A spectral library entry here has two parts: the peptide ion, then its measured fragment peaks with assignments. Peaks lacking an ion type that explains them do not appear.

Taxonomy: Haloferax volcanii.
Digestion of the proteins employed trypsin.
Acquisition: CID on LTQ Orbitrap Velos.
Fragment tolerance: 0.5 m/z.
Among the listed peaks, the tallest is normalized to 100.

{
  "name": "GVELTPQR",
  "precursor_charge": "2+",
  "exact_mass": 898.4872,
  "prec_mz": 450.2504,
  "peaks": {"157.06": [9, "b2"], "175.20": [5, "y1"], "286.14": [13, "b3"], "363.25": [15, "y6-H2O++"], "371.30": [22, "a4"], "372.22": [36, "y6++"], "399.27": [20, "b4"], "400.29": [59, "y3"], "441.29": [100, "p-H2O++"], "482.29": [6, "b5-H2O"], "500.32": [44, "b5"], "501.33": [52, "y4"], "614.42": [39, "y5"], "743.47": [28, "y6"]}
}
ID confidence: secure

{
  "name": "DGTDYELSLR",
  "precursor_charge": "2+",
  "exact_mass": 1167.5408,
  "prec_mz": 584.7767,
  "peaks": {"274.14": [3, "b3"], "288.12": [4, "y2"], "371.14": [4, "b4-H2O"], "375.24": [17, "y3"], "389.12": [5, "b4"], "488.35": [13, "y4"], "489.80": [12, "y8-H2O++"], "498.73": [10, "y8++"], "524.23": [3, "a5"], "527.29": [4, "y9++"], "534.27": [7, "b5-H2O"], "552.14": [7, "b5"], "575.79": [100, "p-H2O++"], "617.42": [24, "y5"], "618.46": [2, "y5 13C"], "663.19": [6, "b6-H2O"], "681.26": [6, "b6"], "776.40": [6, "b7-H2O"], "780.47": [20, "y6"], "781.51": [5, "y6 13C"], "794.38": [10, "b7"], "863.35": [4, "b8-H2O"], "881.43": [2, "b8"], "895.47": [15, "y7"], "896.49": [3, "y7 13C"], "976.37": [2, "b9-H2O"]}
}
ID confidence: secure

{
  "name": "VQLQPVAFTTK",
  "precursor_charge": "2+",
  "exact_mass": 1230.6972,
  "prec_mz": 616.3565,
  "peaks": {"211.05": [6, "b2-NH3"], "228.08": [26, "b2"], "341.21": [15, "b3"], "349.25": [3, "y3"], "452.28": [3, "b4-NH3"], "469.30": [18, "b4"], "470.33": [2, "b4 13C"], "496.32": [6, "y4"], "497.42": [1, "y4 13C"], "503.08": [4, "y9++"], "558.07": [5, "y10-H2O++"], "567.05": [14, "y10++"], "665.41": [4, "b6"], "736.52": [4, "b7"], "737.54": [2, "b7 13C"], "763.46": [100, "y7"], "764.47": [29, "y7 13C"], "874.52": [5, "y8-NH3"], "875.46": [1, "y8-NH3 13C"], "883.58": [4, "b8"], "884.60": [2, "b8 13C"], "891.51": [30, "y8"], "892.58": [11, "y8 13C"], "1004.62": [67, "y9"], "1005.63": [28, "y9 13C"]}
}
ID confidence: secure

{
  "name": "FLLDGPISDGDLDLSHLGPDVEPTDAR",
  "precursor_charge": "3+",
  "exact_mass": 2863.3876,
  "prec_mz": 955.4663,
  "peaks": {"489.36": [7, "b4"], "756.58": [10, "b7"], "787.47": [8, "y7"], "811.70": [5, "y15++"], "868.86": [69, "y25+++"], "933.41": [21, "b18++"], "999.61": [11, "y9"], "1011.77": [24, "y19++"], "1055.29": [57, "y20++"], "1160.37": [65, "y22++"], "1169.77": [7, "y11"], "1188.89": [100, "y23++"], "1246.36": [64, "y24++"], "1302.99": [37, "y25++"]}
}
ID confidence: secure

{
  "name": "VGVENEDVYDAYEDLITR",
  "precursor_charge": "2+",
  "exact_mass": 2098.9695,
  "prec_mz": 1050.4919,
  "peaks": {"389.09": [5, "y3"], "502.26": [7, "y4"], "611.21": [10, "b6-NH3"], "617.32": [11, "y5"], "618.29": [4, "y5 13C"], "628.35": [5, "b6"], "725.41": [5, "b7-H2O"], "743.31": [15, "b7"], "744.32": [5, "b7 13C"], "746.39": [31, "y6"], "747.39": [7, "y6 13C"], "824.33": [6, "b8-H2O"], "825.40": [13, "b8-NH3"], "842.39": [13, "b8"], "843.32": [4, "b8 13C"], "909.43": [33, "y7"], "910.42": [13, "y7 13C"], "980.46": [29, "y8"], "981.52": [16, "y8 13C"], "988.43": [6, "b9-NH3"], "989.53": [4, "b9-NH3 13C"], "1005.50": [11, "b9"], "1006.45": [5, "b9 13C"], "1095.55": [62, "y9"], "1096.64": [24, "y9 13C"], "1120.55": [12, "b10"], "1121.52": [4, "b10 13C"], "1174.55": [5, "b11-NH3"], "1191.39": [6, "b11"], "1240.59": [5, "y10-H2O"], "1258.57": [100, "y10"], "1259.57": [64, "y10 13C"], "1354.66": [7, "b12"], "1355.65": [6, "b12 13C"], "1357.63": [26, "y11"], "1358.69": [16, "y11 13C"], "1472.69": [35, "y12"], "1473.72": [28, "y12 13C"], "1483.64": [5, "b13"], "1598.63": [4, "b14"], "1601.76": [8, "y13"], "1602.83": [7, "y13 13C"], "1715.69": [11, "y14"], "1716.78": [11, "y14 13C"], "1824.77": [7, "b16"]}
}
ID confidence: secure